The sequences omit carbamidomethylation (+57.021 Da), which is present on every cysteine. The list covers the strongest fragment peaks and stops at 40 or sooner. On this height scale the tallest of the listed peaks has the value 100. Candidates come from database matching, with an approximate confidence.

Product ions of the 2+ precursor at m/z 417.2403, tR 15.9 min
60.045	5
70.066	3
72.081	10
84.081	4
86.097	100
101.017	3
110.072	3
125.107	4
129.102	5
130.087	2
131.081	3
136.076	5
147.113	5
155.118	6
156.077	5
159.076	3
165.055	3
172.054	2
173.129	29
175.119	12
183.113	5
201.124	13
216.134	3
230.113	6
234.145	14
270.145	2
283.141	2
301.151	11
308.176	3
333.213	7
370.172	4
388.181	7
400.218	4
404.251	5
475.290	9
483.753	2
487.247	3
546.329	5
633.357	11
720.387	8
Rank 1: LSSAAAVSK 99%
Molecular formula: C35H64N10O13
Precursor error: +0.7 ppm
Share of listed intensity explained: 80%
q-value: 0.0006
From protein: Multifunctional protein CAD (CAD, P27708)
Organism: Homo sapiens
Precursor neutral mass: 832.466 Da
Peak identities: S immonium = 60.05, V immonium = 72.08, K-NH3 immonium = 84.08, L/I immonium = 86.10, y1-H2O = 129.10, y1-NH3 = 130.09, internal-SA-CO = 131.08, y1 = 147.11, internal-SA = 159.08, a2 = 173.13, b2-H2O = 183.11, b2 = 201.12, y2-H2O = 216.13, internal-SAA = 230.11, y2 = 234.15, b3-H2O = 270.15, internal-SAAA = 301.15, y7-H2O^2 = 308.18, y3 = 333.21, y4 = 404.25, y5 = 475.29, y6 = 546.33, y7 = 633.36, y8 = 720.39

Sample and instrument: Species: Homo sapiens. The peptides result from digestion with trypsin. Acquisition: HCD on Q Exactive.